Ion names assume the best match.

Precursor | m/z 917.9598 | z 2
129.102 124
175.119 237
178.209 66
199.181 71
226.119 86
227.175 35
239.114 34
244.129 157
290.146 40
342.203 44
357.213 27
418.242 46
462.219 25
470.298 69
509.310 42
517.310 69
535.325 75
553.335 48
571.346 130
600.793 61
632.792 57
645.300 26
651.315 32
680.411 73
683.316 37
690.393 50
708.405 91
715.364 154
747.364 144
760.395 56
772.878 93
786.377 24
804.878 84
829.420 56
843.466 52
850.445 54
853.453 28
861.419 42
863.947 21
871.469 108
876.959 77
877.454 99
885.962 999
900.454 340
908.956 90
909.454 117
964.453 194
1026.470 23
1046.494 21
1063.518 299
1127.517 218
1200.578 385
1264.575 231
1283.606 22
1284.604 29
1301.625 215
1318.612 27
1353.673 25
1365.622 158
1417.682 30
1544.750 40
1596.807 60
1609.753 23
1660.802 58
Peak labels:
175.119	y1 +R
290.146	y2 +D
418.242	y3 +K
517.310	y4 +V
760.395	y6 +NE
964.453	y8 +GM[Oxidation]
1127.517	y9 +Y
1264.575	y10 +H
632.792	y10 2+
1365.622	y11 +T
683.316	y11 2+
747.364	y12 2+ +K
804.878	y13 2+ +D
861.419	y14 2+ +L
227.175	b2 +IL
342.203	b3 +D
470.298	b4 +K
571.346	b5 +T
708.405	b6 +H
871.469	b7 +Y
1318.612	b11
1417.682	b12 +V
1660.802	b14 +KD
900.454	y8-CH4SO
1063.518	y9-CH4SO
1200.578	y10-CH4SO
600.793	y10-CH4SO 2+
1301.625	y11-CH4SO
651.315	y11-CH4SO 2+
715.364	y12-CH4SO 2+
1544.750	y13-CH4SO
772.878	y13-CH4SO 2+
829.420	y14-CH4SO 2+
553.335	b5-H2O
690.393	b6-H2O
853.453	b7-H2O
1353.673	b12-CH4SO
1596.807	b14-CH4SO
199.181	a2
680.411	a6
843.466	a7
885.962	p-CH4SO 2+
908.956	p-H2O 2+
909.454	p-NH3 2+
239.114	internal TH
244.129	internal DK
357.213	internal LDK
Leading candidate: ILDKTHYGM[Oxidation]NEVKDR
Estimated probability: 0.99
Mods: oxidation on M9
Molecular formula: C78H127N23O26S
Calculated monoisotopic mass: 1833.9043 Da
Mass error: +0.4 ppm
Bonds covered: 12 of 14

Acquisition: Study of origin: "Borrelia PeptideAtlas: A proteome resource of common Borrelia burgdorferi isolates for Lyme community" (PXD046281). Derived from Borreliella burgdorferi. Recorded for this sample: run type: fraction series; strain: B31-5A4; extract: total proteome, high pH reversed-phase fractionation; fraction: fraction 3.